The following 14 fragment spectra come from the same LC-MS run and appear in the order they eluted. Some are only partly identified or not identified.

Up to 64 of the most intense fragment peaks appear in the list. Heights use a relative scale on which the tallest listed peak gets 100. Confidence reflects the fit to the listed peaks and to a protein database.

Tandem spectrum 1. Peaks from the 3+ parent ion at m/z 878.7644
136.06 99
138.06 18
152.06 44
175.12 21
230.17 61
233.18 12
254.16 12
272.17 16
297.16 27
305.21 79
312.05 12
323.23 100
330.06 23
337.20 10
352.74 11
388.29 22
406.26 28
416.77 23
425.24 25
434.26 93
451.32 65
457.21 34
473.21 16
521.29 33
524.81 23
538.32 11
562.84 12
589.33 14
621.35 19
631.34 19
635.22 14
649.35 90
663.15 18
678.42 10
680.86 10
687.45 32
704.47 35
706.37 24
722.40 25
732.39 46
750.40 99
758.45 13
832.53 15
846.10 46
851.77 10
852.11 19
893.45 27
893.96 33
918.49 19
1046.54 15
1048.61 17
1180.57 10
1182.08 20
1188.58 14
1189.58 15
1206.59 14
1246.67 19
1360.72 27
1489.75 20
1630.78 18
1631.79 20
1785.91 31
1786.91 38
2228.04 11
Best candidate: [TMTpro]-ESQTPAQENS[Phospho]ESEQPRK[TMTpro] selected as M+1
Confidence: very high, 99%
Mods: a TMTpro tag on the N-terminus, phosphorylation on S10 and a TMTpro tag on K17
Monoisotopic mass: 2632.2627 Da
Source protein: Transcription termination factor 1 (Ttf1, Q62187)
Observed mass: 2633.271 Da (M+1 peak)
What each peak is: y1 at 451.32; y3 at 704.47; y3++ at 352.74; y4 at 832.53; y4++ at 416.77; y6 at 1048.61; y6++ at 524.81; y7++ at 589.33; b1 at 434.26; b2 at 521.29; b3 at 649.35; b4 at 750.40; b6 at 918.49; b7 at 1046.54; y3-NH3 at 687.45; y8-H3PO4 at 1246.67; y9-H3PO4 at 1360.72; y9-H3PO4++ at 680.86; y10-H3PO4 at 1489.75; y13-H3PO4 at 1785.91; y13-H3PO4++ at 893.45; b3-H2O at 631.34; b4-H2O at 732.39; a1 at 406.26; a3 at 621.35; a4 at 722.40; int PR at 254.16; int PAQ at 297.16; cleaved tag at 305.21; y13-H3PO4++ 13C at 893.96; y13-H3PO4 13C at 1786.91

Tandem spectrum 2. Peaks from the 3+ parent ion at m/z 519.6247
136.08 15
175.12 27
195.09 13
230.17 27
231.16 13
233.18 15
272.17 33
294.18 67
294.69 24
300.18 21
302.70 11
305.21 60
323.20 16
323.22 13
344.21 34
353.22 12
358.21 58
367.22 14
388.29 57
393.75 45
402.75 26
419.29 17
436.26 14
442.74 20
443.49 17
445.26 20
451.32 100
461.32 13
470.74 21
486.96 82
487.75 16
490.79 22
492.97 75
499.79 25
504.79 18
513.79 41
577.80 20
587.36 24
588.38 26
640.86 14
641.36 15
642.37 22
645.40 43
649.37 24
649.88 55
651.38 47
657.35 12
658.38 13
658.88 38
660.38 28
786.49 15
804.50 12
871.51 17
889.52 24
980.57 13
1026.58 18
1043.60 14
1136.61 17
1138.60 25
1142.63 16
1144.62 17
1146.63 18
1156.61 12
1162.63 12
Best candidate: unidentified
Observed mass: 1555.852 Da

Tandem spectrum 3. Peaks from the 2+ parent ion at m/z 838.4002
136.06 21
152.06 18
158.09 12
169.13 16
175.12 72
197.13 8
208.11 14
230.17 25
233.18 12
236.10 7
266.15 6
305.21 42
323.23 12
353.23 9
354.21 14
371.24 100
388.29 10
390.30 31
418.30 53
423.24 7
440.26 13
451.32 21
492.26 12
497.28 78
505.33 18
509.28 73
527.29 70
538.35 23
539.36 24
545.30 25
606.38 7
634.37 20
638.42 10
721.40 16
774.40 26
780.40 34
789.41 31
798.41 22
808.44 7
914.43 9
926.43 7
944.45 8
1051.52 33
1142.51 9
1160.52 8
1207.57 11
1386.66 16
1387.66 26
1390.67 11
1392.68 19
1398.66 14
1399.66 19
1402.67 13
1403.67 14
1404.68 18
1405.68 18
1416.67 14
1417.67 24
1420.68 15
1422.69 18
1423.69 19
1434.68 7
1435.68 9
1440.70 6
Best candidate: [TMTpro]-LSQSSQDSS[Phospho]PVR selected as M+1
Confidence: very low, 30%
Competing matches: something unlisted, moderate, 70%
Observed mass: 1674.786 Da (M+1 peak)
What each peak is: y1 at 175.12; y3 at 371.24; b1 at 418.30; b2 at 505.33; y1-NH3 at 158.09; y3-H2O at 353.23; y3-NH3 at 354.21; y4-H3PO4 at 440.26; y5-H3PO4 at 527.29; y9-H3PO4 at 944.45; a1 at 390.30; cleaved tag at 305.21

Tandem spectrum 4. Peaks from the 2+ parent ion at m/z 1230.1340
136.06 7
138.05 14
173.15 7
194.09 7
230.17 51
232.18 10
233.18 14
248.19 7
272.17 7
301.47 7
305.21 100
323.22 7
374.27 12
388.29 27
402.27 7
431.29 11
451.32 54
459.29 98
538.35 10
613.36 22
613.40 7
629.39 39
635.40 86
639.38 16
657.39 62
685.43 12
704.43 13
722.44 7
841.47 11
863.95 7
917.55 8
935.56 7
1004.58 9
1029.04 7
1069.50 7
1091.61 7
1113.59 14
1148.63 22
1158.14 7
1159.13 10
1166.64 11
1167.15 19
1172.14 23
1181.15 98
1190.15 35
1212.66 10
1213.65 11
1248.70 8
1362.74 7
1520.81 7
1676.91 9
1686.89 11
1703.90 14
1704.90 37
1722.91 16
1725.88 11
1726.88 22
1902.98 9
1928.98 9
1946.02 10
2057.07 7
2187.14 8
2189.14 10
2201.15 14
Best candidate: [TMTpro]-PGPTPSGTNVGSS[Phospho]GRSPSK[TMTpro] selected as M+1
Confidence: low, 60%
Competing matches: [TMTpro]-PGPTPSGTNVGSSGRS[Phospho]PSK[TMTpro] selected as M+1, very low, 30%; [TMTpro]-PGPTPSGTNVGS[Phospho]SGRSPSK[TMTpro] selected as M+1, very low, 5%
The doubt is over which residue is modified.
Source protein: Protein transport protein Sec61 subunit beta (Sec61b, Q9CQS8)
Observed mass: 2458.253 Da (M+1 peak)
What each peak is, assuming the first: y1 at 451.32; y2 at 538.35; y3 at 635.40; y4 at 722.44; y6 at 935.56; b1 at 402.27; b2 at 459.29; b4 at 657.39; b6 at 841.47; b9 at 1113.59; b10 at 1212.66; y4-H2O at 704.43; y6-H2O at 917.55; y7-H3PO4 at 1004.58; y8-H3PO4 at 1091.61; y9-H3PO4 at 1148.63; y15-H3PO4 at 1703.90; b4-H2O at 639.38; b16-H3PO4 at 1725.88; a1 at 374.27; a2 at 431.29; a4 at 629.39; cleaved tag at 305.21; b10 13C at 1213.65; y15-H3PO4 13C at 1704.90; b16-H3PO4 13C at 1726.88

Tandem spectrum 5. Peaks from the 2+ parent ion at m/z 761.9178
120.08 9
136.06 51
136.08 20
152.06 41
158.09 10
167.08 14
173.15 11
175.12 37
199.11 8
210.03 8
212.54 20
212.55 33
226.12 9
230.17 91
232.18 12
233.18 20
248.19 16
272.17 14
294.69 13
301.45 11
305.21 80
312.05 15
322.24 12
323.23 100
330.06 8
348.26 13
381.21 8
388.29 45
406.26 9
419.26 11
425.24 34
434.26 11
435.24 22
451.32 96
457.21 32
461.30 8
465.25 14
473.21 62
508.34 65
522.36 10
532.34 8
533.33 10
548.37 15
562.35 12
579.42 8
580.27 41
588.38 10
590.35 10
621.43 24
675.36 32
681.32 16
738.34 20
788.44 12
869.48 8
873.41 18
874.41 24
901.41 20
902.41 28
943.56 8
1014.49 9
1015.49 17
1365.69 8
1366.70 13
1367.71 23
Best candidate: [TMTpro]-C[Carbamidomethyl]ESGYIGK[TMTpro] selected as M+1
Confidence: very high, 99%
Mods: a TMTpro tag on the N-terminus, carbamidomethylation on C1 and a TMTpro tag on K8
Monoisotopic mass: 1520.8154 Da
Source protein: Integrin beta-2 (Itgb2, P11835)
Observed mass: 1521.821 Da (M+1 peak)
What each peak is: y1 at 451.32; y2 at 508.34; y3 at 621.43; b1 at 465.25; b3 at 681.32; b4 at 738.34; b5 at 901.41; b6 at 1014.49; a5 at 873.41; Imm-Y at 136.08; cleaved tag at 305.21; a5 13C at 874.41; b5 13C at 902.41; b6 13C at 1015.49

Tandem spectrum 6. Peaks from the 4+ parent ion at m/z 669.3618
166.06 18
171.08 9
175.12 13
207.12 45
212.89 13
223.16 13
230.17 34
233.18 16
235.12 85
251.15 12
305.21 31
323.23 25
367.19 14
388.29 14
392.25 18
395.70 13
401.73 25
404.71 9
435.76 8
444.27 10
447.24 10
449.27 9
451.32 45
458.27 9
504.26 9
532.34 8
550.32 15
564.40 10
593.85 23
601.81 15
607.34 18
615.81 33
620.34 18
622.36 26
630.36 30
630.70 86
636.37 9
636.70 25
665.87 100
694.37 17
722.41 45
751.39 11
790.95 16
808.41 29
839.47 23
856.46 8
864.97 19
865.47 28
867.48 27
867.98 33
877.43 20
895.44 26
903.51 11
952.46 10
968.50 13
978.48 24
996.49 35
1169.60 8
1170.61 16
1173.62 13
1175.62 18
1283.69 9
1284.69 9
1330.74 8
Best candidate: [TMTpro]-SGTGSGGSTPHISGPGPGRPSSK[TMTpro] selected as M+1
Confidence: very high, 99%
Mods: a TMTpro tag on the N-terminus and a TMTpro tag on K23
Monoisotopic mass: 2672.4127 Da
Source protein: BCL11 transcription factor A (Bcl11a, Q9QYE3)
Observed mass: 2673.418 Da (M+1 peak)
What each peak is: y1 at 451.32; y9++ at 593.85; y10++ at 622.36; y11 at 1330.74; y11++ at 665.87; y12++ at 722.41; y13++ at 790.95; y14++ at 839.47; b1 at 392.25; b2 at 449.27; b3 at 550.32; b4 at 607.34; b5 at 694.37; b6 at 751.39; b7 at 808.41; b8 at 895.44; b9 at 996.49; b11++ at 615.81; b8-H2O at 877.43; b9-H2O at 978.48; a9 at 968.50; cleaved tag at 305.21

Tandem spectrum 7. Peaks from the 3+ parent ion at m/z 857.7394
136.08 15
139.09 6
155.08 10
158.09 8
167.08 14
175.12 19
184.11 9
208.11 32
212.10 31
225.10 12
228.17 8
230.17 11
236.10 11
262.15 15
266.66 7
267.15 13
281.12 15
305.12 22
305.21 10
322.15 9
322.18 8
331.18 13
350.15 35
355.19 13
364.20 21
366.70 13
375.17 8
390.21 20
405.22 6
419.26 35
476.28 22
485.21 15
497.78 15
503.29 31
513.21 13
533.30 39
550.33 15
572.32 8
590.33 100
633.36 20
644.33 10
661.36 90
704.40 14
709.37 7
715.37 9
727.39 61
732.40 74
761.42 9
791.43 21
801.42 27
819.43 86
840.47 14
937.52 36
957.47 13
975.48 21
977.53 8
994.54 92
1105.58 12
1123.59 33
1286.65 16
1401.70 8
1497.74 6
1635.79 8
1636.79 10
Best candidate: [TMTpro]-NGGQASSS[Phospho]PNYEGPLHSLQSR selected as M+1
Confidence: high, 85%
Competing matches: [TMTpro]-NGGQASS[Phospho]SPNYEGPLHSLQSR selected as M+1, very low, 10%
The doubt is over which residue is modified.
Mods: a TMTpro tag on the N-terminus and phosphorylation on S8
Monoisotopic mass: 2569.1883 Da
Source protein: Transcription factor 4 (Tcf4, Q60722)
Observed mass: 2570.196 Da (M+1 peak)
What each peak is, assuming the first: y1 at 175.12; y2 at 262.15; y3 at 390.21; y4 at 503.29; y5 at 590.33; y6 at 727.39; y6++ at 364.20; y7 at 840.47; y8 at 937.52; y9 at 994.54; y9++ at 497.78; y10 at 1123.59; y11 at 1286.65; y13 at 1497.74; b1 at 419.26; b2 at 476.28; b3 at 533.30; b4 at 661.36; b5 at 732.40; b6 at 819.43; y1-NH3 at 158.09; y5-H2O at 572.32; y6-H2O at 709.37; y6-H2O++ at 355.19; y10-H2O at 1105.58; b4-NH3 at 644.33; b5-NH3 at 715.37; b6-H2O at 801.42; b8-H3PO4 at 975.48; a4 at 633.36; a5 at 704.40; a6 at 791.43; int GP at 155.08; int PN-CO at 184.11; int PN at 212.10; int HS at 225.10; int PNY at 375.17; int GPLH at 405.22; Imm-Y at 136.08; cleaved tag at 305.21

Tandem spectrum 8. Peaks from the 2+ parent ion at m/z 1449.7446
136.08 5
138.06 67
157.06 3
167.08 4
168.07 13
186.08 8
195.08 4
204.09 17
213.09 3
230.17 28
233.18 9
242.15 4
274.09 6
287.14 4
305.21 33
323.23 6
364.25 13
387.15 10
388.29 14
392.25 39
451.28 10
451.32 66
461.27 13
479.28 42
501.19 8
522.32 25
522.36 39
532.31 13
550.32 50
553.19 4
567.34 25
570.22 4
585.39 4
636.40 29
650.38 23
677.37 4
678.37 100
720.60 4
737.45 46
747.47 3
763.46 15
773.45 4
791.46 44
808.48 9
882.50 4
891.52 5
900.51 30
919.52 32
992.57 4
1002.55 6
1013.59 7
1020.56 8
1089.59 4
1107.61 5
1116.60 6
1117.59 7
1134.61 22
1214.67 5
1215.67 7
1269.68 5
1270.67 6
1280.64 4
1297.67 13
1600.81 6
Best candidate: [TMTpro]-SSAQLQTNYPSSDNSLYTNAK[TMTpro] selected as M+1
Confidence: very high, 99%
Mods: a TMTpro tag on the N-terminus and a TMTpro tag on K21
Monoisotopic mass: 2896.4700 Da
Source protein: Protein max (Max, P28574)
Observed mass: 2897.475 Da (M+1 peak)
What each peak is: y1 at 451.32; y2 at 522.36; y3 at 636.40; y4 at 737.45; y5 at 900.51; y6 at 1013.59; y8 at 1214.67; y12 at 1600.81; b1 at 392.25; b2 at 479.28; b3 at 550.32; b4 at 678.37; b5 at 791.46; b6 at 919.52; b7 at 1020.56; b8 at 1134.61; b9 at 1297.67; y5-H2O at 882.50; b2-H2O at 461.27; b3-H2O at 532.31; b5-H2O at 773.45; b7-H2O at 1002.55; b8-H2O at 1116.60; b8-NH3 at 1117.59; b9-NH3 at 1280.64; a1 at 364.25; a2 at 451.28; a3 at 522.32; a4 at 650.38; a5 at 763.46; a6 at 891.52; a7 at 992.57; a9 at 1269.68; int QL at 242.15; int SAQ at 287.14; int PSSD at 387.15; int PSSDN at 501.19; Imm-Y at 136.08; cleaved tag at 305.21; y8 13C at 1215.67; a9 13C at 1270.67

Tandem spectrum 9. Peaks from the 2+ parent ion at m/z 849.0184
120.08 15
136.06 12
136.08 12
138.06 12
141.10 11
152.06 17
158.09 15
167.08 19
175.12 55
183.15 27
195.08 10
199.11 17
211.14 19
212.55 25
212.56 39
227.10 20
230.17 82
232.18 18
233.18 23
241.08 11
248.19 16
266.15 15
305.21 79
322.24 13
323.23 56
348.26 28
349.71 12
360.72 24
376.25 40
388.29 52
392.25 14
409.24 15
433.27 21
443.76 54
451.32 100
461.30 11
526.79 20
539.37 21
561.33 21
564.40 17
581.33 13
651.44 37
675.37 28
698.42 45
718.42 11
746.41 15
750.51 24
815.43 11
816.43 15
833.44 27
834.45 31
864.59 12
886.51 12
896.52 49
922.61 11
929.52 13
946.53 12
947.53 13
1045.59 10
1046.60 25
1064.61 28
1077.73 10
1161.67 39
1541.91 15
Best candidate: [TMTpro]-AGQNASIVSLK[TMTpro] selected as M+1
Confidence: very high, 99%
Mods: a TMTpro tag on the N-terminus and a TMTpro tag on K11
Monoisotopic mass: 1695.0176 Da
Source protein: RNA cytidine acetyltransferase (Nat10, Q8K224)
Observed mass: 1696.022 Da (M+1 peak)
What each peak is: y1 at 451.32; y2 at 564.40; y3 at 651.44; y4 at 750.51; b1 at 376.25; b2 at 433.27; b3 at 561.33; b4 at 675.37; b5 at 746.41; b6 at 833.44; b7 at 946.53; b8 at 1045.59; b6-H2O at 815.43; a1 at 348.26; a5 at 718.42; cleaved tag at 305.21; b6-H2O 13C at 816.43; b6 13C at 834.45; b7 13C at 947.53; b8 13C at 1046.60

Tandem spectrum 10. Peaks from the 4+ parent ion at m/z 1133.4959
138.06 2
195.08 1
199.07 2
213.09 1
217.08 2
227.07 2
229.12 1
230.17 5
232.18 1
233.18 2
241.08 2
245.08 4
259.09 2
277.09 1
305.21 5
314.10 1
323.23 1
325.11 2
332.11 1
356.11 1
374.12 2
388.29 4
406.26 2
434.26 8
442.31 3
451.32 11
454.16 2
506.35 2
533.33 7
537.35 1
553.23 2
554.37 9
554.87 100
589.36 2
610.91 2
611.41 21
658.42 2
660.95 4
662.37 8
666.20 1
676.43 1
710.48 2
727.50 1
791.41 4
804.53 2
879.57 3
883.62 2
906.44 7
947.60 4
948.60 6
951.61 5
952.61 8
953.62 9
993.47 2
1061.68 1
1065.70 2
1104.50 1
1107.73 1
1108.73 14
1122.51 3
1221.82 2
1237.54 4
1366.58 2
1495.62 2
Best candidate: [TMTpro]-EVEEDSEDEEM[Oxidation]S[Phospho]EDEDDS[Phospho]SGEEEVVIPQK[TMTpro]K[TMTpro] selected as M+1
Confidence: very low, 35%
Competing matches: [TMTpro]-EVEEDSEDEEM[Oxidation]S[Phospho]EDEDDSS[Phospho]GEEEVVIPQK[TMTpro]K[TMTpro] selected as M+1, very low, 30%; [TMTpro]-EVEEDSEDEEM[Oxidation]SEDEDDS[Phospho]S[Phospho]GEEEVVIPQK[TMTpro]K[TMTpro] selected as M+1, very low, 30%
The doubt is over which residue is modified.
Source protein: Nucleolin (Ncl, P09405)
Observed mass: 4529.954 Da (M+1 peak)
What each peak is, assuming the first: y1 at 451.32; y2 at 883.62; y2++ at 442.31; y3++ at 506.35; y4 at 1108.73; y4++ at 554.87; y5 at 1221.82; y5++ at 611.41; y6++ at 660.95; y7++ at 710.48; b1 at 434.26; b2 at 533.33; b3 at 662.37; b4 at 791.41; b5 at 906.44; b6 at 993.47; b7 at 1122.51; b8 at 1237.54; b9 at 1366.58; b10 at 1495.62; b7-H2O at 1104.50; a1 at 406.26; int SE-H2O at 199.07; int SE at 217.08; int ED-H2O at 227.07; int VE at 229.12; int EE-H2O at 241.08; int ED at 245.08; int EE at 259.09; int EM[Oxidation] at 277.09; int EDS-H2O at 314.10; int EDS at 332.11; int EED-H2O at 356.11; int EED at 374.12; int PQK[TMTpro] at 658.42; cleaved tag at 305.21

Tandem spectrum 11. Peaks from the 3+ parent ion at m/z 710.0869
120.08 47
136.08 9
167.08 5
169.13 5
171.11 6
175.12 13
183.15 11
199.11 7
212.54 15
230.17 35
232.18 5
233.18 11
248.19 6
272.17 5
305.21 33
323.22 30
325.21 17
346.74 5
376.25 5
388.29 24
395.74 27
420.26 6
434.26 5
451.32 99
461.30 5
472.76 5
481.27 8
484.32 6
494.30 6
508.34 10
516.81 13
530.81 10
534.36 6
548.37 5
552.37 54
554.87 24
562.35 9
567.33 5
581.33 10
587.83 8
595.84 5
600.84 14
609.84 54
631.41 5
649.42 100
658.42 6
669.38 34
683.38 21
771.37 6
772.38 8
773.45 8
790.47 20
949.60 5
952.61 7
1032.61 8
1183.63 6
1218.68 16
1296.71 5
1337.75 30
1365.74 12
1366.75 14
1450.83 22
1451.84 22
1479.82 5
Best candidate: [TMTpro]-TRLDNGVTGFIPTK[TMTpro] selected as M+1
Confidence: very high, 99%
Mods: a TMTpro tag on the N-terminus and a TMTpro tag on K14
Monoisotopic mass: 2126.2345 Da
Observed mass: 2127.239 Da (M+1 peak)
What each peak is: y1 at 451.32; y2 at 552.37; y3 at 649.42; y3++ at 325.21; b4 at 790.47; b4++ at 395.74; b6++ at 481.27; b7++ at 530.81; b8++ at 581.33; b9 at 1218.68; b9++ at 609.84; b10 at 1365.74; b10++ at 683.38; y2-H2O at 534.36; y3-H2O at 631.41; b3-NH3 at 658.42; b4-NH3 at 773.45; b6-NH3++ at 472.76; b9-H2O++ at 600.84; a10 at 1337.75; int PT-CO at 171.11; int PT at 199.11; Imm-F at 120.08; cleaved tag at 305.21; b10 13C at 1366.75

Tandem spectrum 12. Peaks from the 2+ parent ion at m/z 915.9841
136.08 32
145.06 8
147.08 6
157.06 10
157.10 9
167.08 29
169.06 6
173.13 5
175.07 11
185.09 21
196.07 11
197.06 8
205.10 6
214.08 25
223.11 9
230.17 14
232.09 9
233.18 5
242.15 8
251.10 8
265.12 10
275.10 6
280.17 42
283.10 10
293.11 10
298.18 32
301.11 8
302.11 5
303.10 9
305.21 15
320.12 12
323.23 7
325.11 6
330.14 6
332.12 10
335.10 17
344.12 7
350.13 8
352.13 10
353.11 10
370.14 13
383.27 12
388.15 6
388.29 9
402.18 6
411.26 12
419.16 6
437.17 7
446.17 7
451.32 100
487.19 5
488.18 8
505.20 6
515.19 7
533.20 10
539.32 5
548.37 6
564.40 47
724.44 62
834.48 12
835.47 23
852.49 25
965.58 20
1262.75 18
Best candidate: SSGSSYPSLLQC[Carbamidomethyl]LK[TMTpro]
Confidence: very high, 99%
Mods: carbamidomethylation on C12 and a TMTpro tag on K14
Monoisotopic mass: 1829.9518 Da
Source protein: Trypsin (P00761)
Observed mass: 1829.954 Da
What each peak is: y1 at 451.32; y2 at 564.40; y3 at 724.44; y4 at 852.49; y5 at 965.58; y8 at 1262.75; b2 at 175.07; b3 at 232.09; y4-H2O at 834.48; y4-NH3 at 835.47; b2-H2O at 157.06; b3-H2O at 214.08; b4-H2O at 301.11; b5-H2O at 388.15; a2 at 147.08; int SG at 145.06; int PS-CO at 157.10; int PS-H2O at 167.08; int PS at 185.09; int SY-CO at 223.11; int LQ at 242.15; int SY at 251.10; int PSL-H2O at 280.17; int PSL at 298.18; int LQC[Carbamidomethyl] at 402.18; int PSLL at 411.26; int PSLLQ at 539.32; Imm-Y at 136.08; cleaved tag at 305.21

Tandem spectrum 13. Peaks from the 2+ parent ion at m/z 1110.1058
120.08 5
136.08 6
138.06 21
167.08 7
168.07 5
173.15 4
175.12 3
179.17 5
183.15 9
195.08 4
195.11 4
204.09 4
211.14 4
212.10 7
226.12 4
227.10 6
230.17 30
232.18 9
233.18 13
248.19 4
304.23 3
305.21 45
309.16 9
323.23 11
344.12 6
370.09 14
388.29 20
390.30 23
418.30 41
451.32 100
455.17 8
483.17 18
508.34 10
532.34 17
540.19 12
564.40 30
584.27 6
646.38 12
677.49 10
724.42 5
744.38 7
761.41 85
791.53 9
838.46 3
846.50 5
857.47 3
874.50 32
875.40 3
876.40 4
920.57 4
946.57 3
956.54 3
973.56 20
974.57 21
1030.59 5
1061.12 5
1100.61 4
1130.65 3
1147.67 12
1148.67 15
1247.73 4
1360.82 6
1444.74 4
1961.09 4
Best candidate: [TMTpro]-LNNDLVGS[Phospho]TENLLK[TMTpro] selected as M+1
Confidence: low, 55%
Competing matches: [TMTpro]-LNNDLVGST[Phospho]ENLLK[TMTpro] selected as M+1, low, 40%
The doubt is over which residue is modified.
Source protein: Macoilin (Maco1, Q7TQE6)
Observed mass: 2218.197 Da (M+1 peak)
What each peak is, assuming the first: y1 at 451.32; y2 at 564.40; y3 at 677.49; y4 at 791.53; y5 at 920.57; b1 at 418.30; b2 at 532.34; b3 at 646.38; b4 at 761.41; b5 at 874.50; b6 at 973.56; b7 at 1030.59; y8-H3PO4 at 1147.67; b4-NH3 at 744.38; b5-NH3 at 857.47; b6-NH3 at 956.54; a1 at 390.30; a5 at 846.50; int NND at 344.12; cleaved tag at 305.21; b6 13C at 974.57; y8-H3PO4 13C at 1148.67

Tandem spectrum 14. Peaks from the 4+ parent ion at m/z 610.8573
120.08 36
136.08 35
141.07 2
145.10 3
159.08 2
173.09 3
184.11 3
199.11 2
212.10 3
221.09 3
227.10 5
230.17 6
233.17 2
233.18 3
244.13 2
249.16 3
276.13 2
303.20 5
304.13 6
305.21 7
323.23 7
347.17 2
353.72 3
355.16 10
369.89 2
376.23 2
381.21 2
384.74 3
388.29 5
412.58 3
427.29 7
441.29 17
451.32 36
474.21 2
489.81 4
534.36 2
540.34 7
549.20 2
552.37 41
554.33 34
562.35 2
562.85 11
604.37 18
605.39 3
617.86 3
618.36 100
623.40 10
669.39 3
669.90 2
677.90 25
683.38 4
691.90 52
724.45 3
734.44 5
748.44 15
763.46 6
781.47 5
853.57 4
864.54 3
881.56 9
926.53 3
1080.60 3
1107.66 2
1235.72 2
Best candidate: [TMTpro]-RLHGLPEQFLYGTATK[TMTpro] selected as M+1
Confidence: very high, 99%
Mods: a TMTpro tag on the N-terminus and a TMTpro tag on K16
Monoisotopic mass: 2438.3931 Da
Source protein: DNA topoisomerase 2-beta (Top2b, Q64511)
Observed mass: 2439.400 Da (M+1 peak)
What each peak is: y1 at 451.32; y2 at 552.37; y3 at 623.40; y4 at 724.45; y5 at 781.47; b4++ at 384.74; b5 at 881.56; b5++ at 441.29; b6++ at 489.81; b7 at 1107.66; b7++ at 554.33; b7+++ at 369.89; b8 at 1235.72; b8++ at 618.36; b8+++ at 412.58; b9++ at 691.90; b10++ at 748.44; y2-H2O at 534.36; y3-H2O at 605.39; y3-H2O++ at 303.20; y4-H2O++ at 353.72; y5-H2O at 763.46; y6-H2O at 926.53; b4-NH3++ at 376.23; b5-NH3 at 864.54; b9-NH3++ at 683.38; a5 at 853.57; int GT-H2O at 141.07; int TA-CO at 145.10; int GT at 159.08; int TA at 173.09; int PE-CO at 199.11; int YG at 221.09; int PE at 227.10; int QF at 276.13; int PEQ at 355.16; Imm-F at 120.08; Imm-Y at 136.08; cleaved tag at 305.21

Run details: The sample originates from Mus musculus. Conditions of this sample: run type: fraction series; material: leukemia cells from xenograft; health: CRLF2-rearranged Ph-like B-cell acute lymphoblastic leukemia; treatment: ruxolitinib in vivo; extract: TiO2 phosphopeptide enrichment; mixed channels: ruxolitinib 0, 3, 7, 28, 56 days in two xenograft models; fraction: 20. The digesting enzyme was trypsin. Run on Q Exactive HF, fragmented with HCD.